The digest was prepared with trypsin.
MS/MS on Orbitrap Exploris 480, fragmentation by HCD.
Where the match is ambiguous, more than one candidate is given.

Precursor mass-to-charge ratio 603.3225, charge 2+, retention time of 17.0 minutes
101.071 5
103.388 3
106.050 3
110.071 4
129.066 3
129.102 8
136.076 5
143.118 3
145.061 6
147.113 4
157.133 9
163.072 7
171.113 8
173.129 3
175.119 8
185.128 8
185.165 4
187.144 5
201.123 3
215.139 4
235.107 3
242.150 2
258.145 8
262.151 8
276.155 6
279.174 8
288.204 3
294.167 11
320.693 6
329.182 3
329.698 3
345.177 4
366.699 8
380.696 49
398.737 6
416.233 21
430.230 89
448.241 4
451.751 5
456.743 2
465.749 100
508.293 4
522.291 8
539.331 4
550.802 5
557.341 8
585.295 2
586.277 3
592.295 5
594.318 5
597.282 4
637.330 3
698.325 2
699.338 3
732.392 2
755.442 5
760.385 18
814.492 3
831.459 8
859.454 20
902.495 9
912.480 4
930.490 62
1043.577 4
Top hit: RHPGSGPAVAIGS (prob. 99%)
Chemical formula: C51H84N18O16
Calculated monoisotopic mass: 1204.6313 Da
Mass error: -0.7 ppm
Bonds covered: 9 of 12
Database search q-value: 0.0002
Assigned peaks:
101.071 5 unknown
103.388 3 unknown
106.050 3 y1
110.071 4 H immonium
129.066 3 unknown
129.102 8 unknown
136.076 5 unknown
143.118 3 int(AV-CO)
145.061 6 y2-H2O
147.113 4 unknown
157.133 9 int(AI-CO)
163.072 7 y2
171.113 8 int(AV)
173.129 3 unknown
175.119 8 unknown
185.128 8 int(AI)
185.165 4 unknown
187.144 5 unknown
201.123 3 unknown
215.139 4 unknown
235.107 3 unknown
242.150 2 int(AVA)
258.145 8 y3-H2O
262.151 8 unknown
276.155 6 y3
279.174 8 unknown
288.204 3 unknown
294.167 11 b2
320.693 6 unknown
329.182 3 y4-H2O
329.698 3 unknown
345.177 4 b7^2
366.699 8 unknown
380.696 49 b8^2
398.737 6 unknown
416.233 21 unknown
430.230 89 b9^2
448.241 4 b4
451.751 5 unknown
456.743 2 b10-H2O^2
465.749 100 b10^2
508.293 4 unknown
522.291 8 b11^2
539.331 4 unknown
550.802 5 b12^2
557.341 8 unknown
585.295 2 unknown
586.277 3 unknown
592.295 5 b6
594.318 5 parent-H2O^2
597.282 4 unknown
637.330 3 unknown
698.325 2 unknown
699.338 3 unknown
732.392 2 a8
755.442 5 unknown
760.385 18 b8
814.492 3 unknown
831.459 8 a9
859.454 20 b9
902.495 9 a10
912.480 4 y11
930.490 62 b10
1043.577 4 b11